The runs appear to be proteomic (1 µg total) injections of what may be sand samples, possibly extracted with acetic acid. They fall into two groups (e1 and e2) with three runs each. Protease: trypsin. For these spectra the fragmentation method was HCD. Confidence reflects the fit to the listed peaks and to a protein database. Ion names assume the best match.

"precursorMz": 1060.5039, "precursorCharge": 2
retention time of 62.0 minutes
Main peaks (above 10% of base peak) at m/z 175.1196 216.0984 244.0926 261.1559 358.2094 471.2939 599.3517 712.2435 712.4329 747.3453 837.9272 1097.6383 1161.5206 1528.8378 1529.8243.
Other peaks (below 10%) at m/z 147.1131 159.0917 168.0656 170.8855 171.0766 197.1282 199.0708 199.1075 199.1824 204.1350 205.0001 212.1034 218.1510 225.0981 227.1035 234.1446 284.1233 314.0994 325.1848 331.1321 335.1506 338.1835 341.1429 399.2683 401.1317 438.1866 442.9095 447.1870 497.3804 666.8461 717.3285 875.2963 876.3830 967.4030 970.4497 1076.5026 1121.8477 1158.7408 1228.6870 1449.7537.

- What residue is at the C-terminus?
  K, lysine.

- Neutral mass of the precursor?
  A neutral mass of 2118.993 Da follows from (m/z − 1.00728) × 2.

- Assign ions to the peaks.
  - 147.1131: y_1
- 199.1075: int PE-CO
- 204.1350: y_2
- 212.1034: int NP
- 216.0984: int EN-CO
- 227.1035: int PE
- 244.0926: int EN
- 261.1559: y_3
- 284.1233: int PEG
- 314.0994: b_3-H2O
- 358.2094: y_4
- 447.1870: int PEGY
- 471.2939: y_5
- 599.3517: y_6
- 712.2435: b_7-NH3
- 712.4329: y_7
- 837.9272: y_16 2+
- 1097.6383: y_11
- 1228.6870: y_12

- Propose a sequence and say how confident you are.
  DSENPEGYMNASLIQLPGGK
Est. probability: 0.99

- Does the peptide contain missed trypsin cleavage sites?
  Missed cleavages: none.

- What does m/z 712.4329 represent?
  The peak at m/z 712.4329 belongs to y_7, i.e. the last 7 residues (IQLPGGK), charge 1+.